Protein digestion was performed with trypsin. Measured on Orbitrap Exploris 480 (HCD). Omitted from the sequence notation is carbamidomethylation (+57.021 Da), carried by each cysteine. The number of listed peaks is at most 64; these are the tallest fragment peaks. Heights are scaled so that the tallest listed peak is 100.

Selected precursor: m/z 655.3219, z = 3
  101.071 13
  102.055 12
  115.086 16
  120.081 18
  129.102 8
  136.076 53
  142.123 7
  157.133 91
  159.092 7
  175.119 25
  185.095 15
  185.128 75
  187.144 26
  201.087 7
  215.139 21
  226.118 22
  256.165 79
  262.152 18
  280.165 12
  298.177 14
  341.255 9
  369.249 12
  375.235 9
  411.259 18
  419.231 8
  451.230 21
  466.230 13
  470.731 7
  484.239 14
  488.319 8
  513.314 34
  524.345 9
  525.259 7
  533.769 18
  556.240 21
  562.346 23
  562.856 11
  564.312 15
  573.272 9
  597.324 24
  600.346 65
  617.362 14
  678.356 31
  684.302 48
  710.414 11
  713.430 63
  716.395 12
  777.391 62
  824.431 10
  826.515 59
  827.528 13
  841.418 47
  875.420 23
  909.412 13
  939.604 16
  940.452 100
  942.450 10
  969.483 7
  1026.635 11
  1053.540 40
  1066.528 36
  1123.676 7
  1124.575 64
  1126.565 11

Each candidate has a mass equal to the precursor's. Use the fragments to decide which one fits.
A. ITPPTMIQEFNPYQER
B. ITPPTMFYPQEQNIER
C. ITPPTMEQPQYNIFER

ITPPTMEQPQYNIFER (C). Series b and y, matched ions: 3 for A, 3 for B and 11 for C.

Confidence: 0.99
Ion assignments: 101.071 (imm Q) | 102.055 (imm E) | 120.081 (imm F) | 136.076 (imm Y) | 175.119 (y(1)) | 187.144 (a(2)) | 215.139 (b(2)) | 226.118 (y(3) 2+) | 451.230 (y(3)) | 525.259 (y(8)-NH3 2+) | 533.769 (y(8) 2+) | 556.240 (internal PPTME) | 564.312 (y(4)) | 678.356 (y(5)) | 684.302 (internal PPTMEQ) | 841.418 (y(6)) | 875.420 (y(14) 2+) | 969.483 (y(7)) | 1066.528 (y(8))
Probably co-isolated: AIALYCELISR, 2+, precursor 654.85. Ions: 185.128 (b(2)) | 256.165 (b(3)) | 262.152 (y(2)) | 369.249 (b(4)) | 375.235 (y(3)) | 488.319 (y(4)) | 617.362 (y(5)) | 777.391 (y(6)) | 940.452 (y(7)) | 1053.540 (y(8)) | 1124.575 (y(9))